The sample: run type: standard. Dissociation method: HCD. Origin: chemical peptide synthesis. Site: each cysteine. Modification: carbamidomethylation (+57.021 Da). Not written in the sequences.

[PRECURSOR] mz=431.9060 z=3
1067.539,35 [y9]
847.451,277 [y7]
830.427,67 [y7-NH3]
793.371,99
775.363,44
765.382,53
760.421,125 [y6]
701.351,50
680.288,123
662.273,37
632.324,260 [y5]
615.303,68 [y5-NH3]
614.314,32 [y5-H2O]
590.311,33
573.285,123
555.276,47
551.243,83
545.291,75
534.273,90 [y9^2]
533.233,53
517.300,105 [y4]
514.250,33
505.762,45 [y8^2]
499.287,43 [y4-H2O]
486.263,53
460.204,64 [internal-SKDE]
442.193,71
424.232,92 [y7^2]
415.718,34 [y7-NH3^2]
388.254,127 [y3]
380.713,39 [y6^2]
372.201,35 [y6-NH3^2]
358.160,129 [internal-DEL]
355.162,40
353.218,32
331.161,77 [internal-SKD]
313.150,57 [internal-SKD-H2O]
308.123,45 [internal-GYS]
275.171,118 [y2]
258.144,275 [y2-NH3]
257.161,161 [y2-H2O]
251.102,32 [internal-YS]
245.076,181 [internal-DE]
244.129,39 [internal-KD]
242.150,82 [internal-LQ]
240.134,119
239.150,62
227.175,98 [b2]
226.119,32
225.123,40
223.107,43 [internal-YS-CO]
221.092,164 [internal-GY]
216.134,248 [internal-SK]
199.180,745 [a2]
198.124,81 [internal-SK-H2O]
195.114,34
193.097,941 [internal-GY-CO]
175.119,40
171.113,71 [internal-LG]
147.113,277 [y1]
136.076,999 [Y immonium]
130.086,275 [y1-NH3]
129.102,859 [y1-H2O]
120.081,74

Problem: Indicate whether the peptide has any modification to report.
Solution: No.

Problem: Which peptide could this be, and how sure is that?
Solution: LLGYSKDELQK
ID confidence: secure, 99%